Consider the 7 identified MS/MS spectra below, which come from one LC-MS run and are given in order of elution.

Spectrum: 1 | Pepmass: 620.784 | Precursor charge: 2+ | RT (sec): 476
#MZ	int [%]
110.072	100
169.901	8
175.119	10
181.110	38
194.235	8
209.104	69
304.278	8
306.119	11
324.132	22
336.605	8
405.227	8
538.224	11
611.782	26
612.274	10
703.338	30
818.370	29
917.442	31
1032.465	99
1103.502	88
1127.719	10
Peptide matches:
  HADVDEQEAAR [0.99]
Mods: none; Monoisotopic mass: 1239.5480 Da; Source protein: asparagine synthase (glutamine-hydrolyzing) (asnB, A0A4P6I624); Order not fixed by the main ion series: E6-A10
Peak assignments:
ion	m/z
immonium H	110.072
y1	175.119
a2	181.110
b2	209.104
b3-H2O	306.119
b3	324.132
b5	538.224
parent-H2O++	611.782
parent-NH3++	612.274
y6	703.338
y7	818.370
y8	917.442
y9	1032.465
y10	1103.502

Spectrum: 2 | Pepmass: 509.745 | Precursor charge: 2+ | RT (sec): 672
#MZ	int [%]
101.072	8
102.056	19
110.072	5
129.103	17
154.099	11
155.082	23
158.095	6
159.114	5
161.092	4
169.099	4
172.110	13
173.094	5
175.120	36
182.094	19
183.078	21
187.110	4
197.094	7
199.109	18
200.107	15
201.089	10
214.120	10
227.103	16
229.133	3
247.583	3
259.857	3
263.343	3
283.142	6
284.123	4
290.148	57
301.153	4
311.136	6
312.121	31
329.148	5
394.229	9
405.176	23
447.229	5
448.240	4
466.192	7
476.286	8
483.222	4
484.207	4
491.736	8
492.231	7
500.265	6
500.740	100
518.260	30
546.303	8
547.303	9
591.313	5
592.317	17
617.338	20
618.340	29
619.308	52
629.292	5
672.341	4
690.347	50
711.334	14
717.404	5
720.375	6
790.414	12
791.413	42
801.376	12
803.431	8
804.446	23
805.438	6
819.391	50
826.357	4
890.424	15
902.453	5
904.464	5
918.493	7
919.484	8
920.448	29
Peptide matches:
  QAEATLDDR [0.99]
Mods: none; Monoisotopic mass: 1017.4727 Da; Source protein: Secretion protein HlyD (C3Y92_11045, A0A4P6I1R0); Order not fixed by the main ion series: none
Peak assignments:
ion	m/z
a1	101.072
immonium E	102.056
internal AT-H2O	155.082
y1-NH3	158.095
a2	172.110
internal AT	173.094
y1	175.120
b2-H2O	182.094
b2-NH3	183.078
b2	200.107
internal AE	201.089
y2	290.148
a3	301.153
b3-H2O	311.136
b3-NH3	312.121
b3	329.148
y3	405.176
b5-H2O	483.222
b5-NH3	484.207
parent-H2O++	500.740
y4	518.260
y5	619.308
y6-H2O	672.341
y6	690.347
b7-H2O	711.334
y7-H2O	801.376
y7	819.391
b8-H2O	826.357
y8	890.424

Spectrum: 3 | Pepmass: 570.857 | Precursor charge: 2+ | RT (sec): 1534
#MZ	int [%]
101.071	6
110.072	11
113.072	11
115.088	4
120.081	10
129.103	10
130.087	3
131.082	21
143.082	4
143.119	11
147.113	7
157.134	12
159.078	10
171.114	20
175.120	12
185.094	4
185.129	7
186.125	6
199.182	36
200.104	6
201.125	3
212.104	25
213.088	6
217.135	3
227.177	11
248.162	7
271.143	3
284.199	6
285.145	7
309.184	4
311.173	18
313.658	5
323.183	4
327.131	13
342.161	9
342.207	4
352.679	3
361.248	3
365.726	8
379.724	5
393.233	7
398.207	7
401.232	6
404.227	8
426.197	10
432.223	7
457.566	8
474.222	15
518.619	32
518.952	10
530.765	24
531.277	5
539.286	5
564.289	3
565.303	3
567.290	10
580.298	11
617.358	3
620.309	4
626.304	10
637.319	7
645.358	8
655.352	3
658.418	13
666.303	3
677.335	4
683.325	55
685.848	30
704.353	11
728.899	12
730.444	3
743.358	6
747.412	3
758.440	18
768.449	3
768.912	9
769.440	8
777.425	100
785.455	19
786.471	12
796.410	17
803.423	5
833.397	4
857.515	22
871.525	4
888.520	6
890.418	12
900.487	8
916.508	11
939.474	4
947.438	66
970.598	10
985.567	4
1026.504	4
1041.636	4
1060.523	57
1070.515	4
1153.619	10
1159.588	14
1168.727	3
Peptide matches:
  VALAQSPLLTK [0.90]
Mods: none; Monoisotopic mass: 1139.6914 Da; Source protein: TolC family protein (C3Y92_01715, A0A4P6HH02); Order not fixed by the main ion series: S6-L8
Peak assignments:
ion	m/z
immonium Q	101.071
y1-H2O	129.103
y1-NH3	130.087
a2	143.119
y1	147.113
b2	171.114
y2	248.162
b3	284.199
y3	361.248
y6	658.418
y7	786.471
y8	857.515
y9	970.598
y10	1041.636
Apparently also in the isolation window: ILDPNVLGGEHYGTAR (3+, m/z 571.30): y1 175.120, b2 227.177, b3 342.207, y4 404.227, y5 567.290, y6 704.353, y7 833.397, y8 890.418, y9 947.438, y10 1060.523, y11 1159.588

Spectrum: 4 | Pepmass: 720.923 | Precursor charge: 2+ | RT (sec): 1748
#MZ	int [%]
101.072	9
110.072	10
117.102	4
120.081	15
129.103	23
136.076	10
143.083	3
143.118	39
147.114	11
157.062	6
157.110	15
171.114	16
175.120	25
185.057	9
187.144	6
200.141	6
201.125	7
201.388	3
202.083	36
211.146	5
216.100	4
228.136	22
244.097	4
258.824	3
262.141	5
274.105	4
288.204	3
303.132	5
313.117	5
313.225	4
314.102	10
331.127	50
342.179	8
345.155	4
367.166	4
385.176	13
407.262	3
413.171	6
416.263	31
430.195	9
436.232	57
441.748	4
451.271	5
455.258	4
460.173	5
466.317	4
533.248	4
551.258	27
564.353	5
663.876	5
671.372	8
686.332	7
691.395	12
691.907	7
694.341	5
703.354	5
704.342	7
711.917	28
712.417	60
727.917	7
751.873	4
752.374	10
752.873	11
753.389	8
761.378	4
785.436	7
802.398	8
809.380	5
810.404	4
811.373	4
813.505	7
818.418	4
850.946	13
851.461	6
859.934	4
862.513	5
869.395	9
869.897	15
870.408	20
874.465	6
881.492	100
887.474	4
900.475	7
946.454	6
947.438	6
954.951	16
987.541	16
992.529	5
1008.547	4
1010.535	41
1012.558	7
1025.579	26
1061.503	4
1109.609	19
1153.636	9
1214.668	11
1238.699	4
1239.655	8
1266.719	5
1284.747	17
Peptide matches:
  RPLVFLSPDQIR [0.98]
Mods: none; Monoisotopic mass: 1439.8249 Da; Source protein: Uncharacterized protein (C3Y92_08545, A0A4P6HL54); Order not fixed by the main ion series: P2-V4, F5-S7, P8-D9
Peak assignments:
ion	m/z
immonium Q	101.072
immonium F	120.081
y1-H2O	157.110
y1	175.120
y2	288.204
y3	416.263
b4	466.317
parent-H2O++	711.917
parent-NH3++	712.417
b7	813.505
b9-NH3	1008.547
b9	1025.579
b10	1153.636
b11	1266.719
y11	1284.747
Apparently also in the isolation window: SNEVEPGYLYIR (2+, m/z 720.37): b2 202.083, b3 331.127, b4 430.195, y3 451.271, y4 564.353, y7 881.492, y8 1010.535, y9 1109.609

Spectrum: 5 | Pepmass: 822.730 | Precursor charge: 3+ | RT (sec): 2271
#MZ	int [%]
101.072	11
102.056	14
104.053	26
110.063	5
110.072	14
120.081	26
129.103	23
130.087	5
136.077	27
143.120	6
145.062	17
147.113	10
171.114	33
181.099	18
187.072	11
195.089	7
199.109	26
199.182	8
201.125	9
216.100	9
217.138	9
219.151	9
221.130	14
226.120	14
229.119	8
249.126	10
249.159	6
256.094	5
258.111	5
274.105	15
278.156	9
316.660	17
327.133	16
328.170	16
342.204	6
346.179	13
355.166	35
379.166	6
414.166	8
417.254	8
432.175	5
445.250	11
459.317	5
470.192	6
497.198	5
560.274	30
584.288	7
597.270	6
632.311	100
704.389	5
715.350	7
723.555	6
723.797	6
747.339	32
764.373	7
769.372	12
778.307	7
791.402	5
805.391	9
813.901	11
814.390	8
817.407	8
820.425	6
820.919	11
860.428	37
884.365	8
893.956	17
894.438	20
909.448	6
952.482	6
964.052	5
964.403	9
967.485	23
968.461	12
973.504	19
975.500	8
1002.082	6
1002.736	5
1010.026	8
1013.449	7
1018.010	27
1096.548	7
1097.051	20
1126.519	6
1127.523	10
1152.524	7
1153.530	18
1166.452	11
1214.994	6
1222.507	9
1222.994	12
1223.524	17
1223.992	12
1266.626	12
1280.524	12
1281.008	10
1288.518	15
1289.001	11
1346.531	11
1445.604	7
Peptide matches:
  SGEGTTFFLRFPLEDGQTQHGAA [0.99]
Mods: none; Monoisotopic mass: 2465.1612 Da; Source protein: histidine kinase (C3Y92_18385, A0A4P6HQF5); Order not fixed by the main ion series: S1-G2, G4-T5, L9-R10, F11-P12, E14-D15, G16-Q17, T18-Q19, H20-G21
Peak assignments:
ion	m/z
immonium Q	101.072
immonium E	102.056
immonium H	110.072
immonium F	120.081
b2	145.062
b3-H2O	256.094
b3	274.105
y4	355.166
b5-H2O	414.166
b5	432.175
y6	584.288
y8	769.372
y15++	820.425
y15++ isotope	820.919
y16++	893.956
y17++	967.485
y10	1013.449
y18++	1018.010
b10	1096.548
y20++	1097.051
y11	1126.519
b21++	1153.530

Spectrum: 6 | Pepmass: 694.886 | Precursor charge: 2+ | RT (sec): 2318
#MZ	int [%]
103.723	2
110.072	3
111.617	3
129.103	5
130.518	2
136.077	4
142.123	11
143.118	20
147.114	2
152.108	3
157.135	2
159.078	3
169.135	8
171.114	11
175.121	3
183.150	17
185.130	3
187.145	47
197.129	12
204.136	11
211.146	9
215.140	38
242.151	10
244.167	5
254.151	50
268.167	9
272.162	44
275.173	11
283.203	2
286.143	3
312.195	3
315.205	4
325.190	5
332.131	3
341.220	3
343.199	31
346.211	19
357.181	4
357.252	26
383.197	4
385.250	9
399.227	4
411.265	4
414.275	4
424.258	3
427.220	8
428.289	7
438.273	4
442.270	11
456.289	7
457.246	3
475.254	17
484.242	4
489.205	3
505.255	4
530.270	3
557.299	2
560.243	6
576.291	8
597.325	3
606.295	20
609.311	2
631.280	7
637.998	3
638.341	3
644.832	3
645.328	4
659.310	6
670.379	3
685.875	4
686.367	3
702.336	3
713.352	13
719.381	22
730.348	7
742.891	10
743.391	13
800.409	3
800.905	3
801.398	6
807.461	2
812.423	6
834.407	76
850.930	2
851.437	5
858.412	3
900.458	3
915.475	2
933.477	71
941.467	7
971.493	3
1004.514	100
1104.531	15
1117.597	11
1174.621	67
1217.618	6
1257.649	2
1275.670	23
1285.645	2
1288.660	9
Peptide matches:
  ITGLAVDLMEAAGK [0.90]
Mods: none; Monoisotopic mass: 1387.7381 Da; Source protein: Basic amino acid ABC transporter substrate-binding protein (C3Y92_06705, A0A4P6HIG6); Order not fixed by the main ion series: none
Peak assignments:
ion	m/z
y1-H2O	129.103
y1	147.114
internal LA-CO	157.135
internal TG	159.078
internal LA	185.130
a2	187.145
b2-H2O	197.129
y2	204.136
b2	215.140
internal GLA	242.151
a3	244.167
b3-H2O	254.151
b3	272.162
y3	275.173
internal AVD	286.143
internal MEA	332.131
internal GLAV	341.220
internal TGLA	343.199
y4	346.211
a4	357.252
b4	385.250
internal LAVD	399.227
a5	428.289
b5-H2O	438.273
b5	456.289
y5-H2O	457.246
y5	475.254
internal DLME	489.205
y6	606.295
y13++	638.341
b7	670.379
parent-H2O++	685.875
parent-NH3++	686.367
y7	719.381
y8	834.407
y9-H2O	915.475
y9	933.477
y10	1004.514
y11	1117.597
y12	1174.621
y13-H2O	1257.649
y13	1275.670
Apparently also in the isolation window: GLPLTDPVAIYEVHAGSWR (3+, m/z 694.37): b2 171.114, y1 175.121, b3 268.167, y4 505.255, y5 576.291, b6 597.325, y6 713.352, y7 812.423, y8 941.467, y9 1104.531, y10 1217.618, y11 1288.660

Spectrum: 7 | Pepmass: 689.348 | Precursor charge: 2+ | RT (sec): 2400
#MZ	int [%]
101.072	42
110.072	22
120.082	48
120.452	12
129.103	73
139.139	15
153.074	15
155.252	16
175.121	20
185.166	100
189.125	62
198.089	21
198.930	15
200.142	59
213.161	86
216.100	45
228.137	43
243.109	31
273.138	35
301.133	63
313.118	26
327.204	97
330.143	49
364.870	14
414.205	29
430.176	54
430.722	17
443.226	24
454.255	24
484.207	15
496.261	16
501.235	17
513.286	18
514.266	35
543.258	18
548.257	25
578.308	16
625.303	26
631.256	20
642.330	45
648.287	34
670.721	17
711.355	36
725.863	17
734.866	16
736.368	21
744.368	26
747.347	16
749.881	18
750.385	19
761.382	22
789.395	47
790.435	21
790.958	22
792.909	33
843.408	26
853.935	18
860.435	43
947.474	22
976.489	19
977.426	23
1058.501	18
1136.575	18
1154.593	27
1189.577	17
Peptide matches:
  LVNWEFASQNLG [0.99]
Mods: none; Monoisotopic mass: 1376.6725 Da; Source protein: Superoxide dismutase (C3Y92_01980, A0A4P6HH44); Order not fixed by the main ion series: L1-V2, Q9-N10, L11-G12
Peak assignments:
ion	m/z
immonium Q	101.072
immonium F	120.082
a2	185.166
y2	189.125
b2	213.161
b3	327.204
internal SQN	330.143
y4-NH3	414.205
internal NWE	430.176
internal SQNL	443.226
b4-NH3	496.261
y5-NH3	501.235
b4	513.286
b5-NH3	625.303
b5	642.330
y7	736.368
b6	789.395
b7-NH3	843.408
b7	860.435
b8	947.474
b9-NH3	1058.501
b10	1189.577

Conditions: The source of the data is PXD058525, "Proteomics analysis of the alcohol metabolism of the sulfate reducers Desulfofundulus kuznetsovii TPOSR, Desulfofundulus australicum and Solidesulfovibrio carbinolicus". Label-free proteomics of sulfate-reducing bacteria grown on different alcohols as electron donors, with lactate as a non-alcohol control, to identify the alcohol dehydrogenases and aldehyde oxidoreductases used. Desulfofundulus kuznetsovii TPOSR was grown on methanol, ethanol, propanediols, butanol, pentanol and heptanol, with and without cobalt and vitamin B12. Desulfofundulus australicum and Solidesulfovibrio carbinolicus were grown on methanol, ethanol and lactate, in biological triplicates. The sample: material: cells; genotype: wild type; treatment: electron donor: methanol; dose: 20 mM; medium: sulfate basal medium with cobalt and vitamin B12; time: mid-exponential phase. Peptides were produced with trypsin as the protease. Acquired on Orbitrap Exploris 480 with HCD.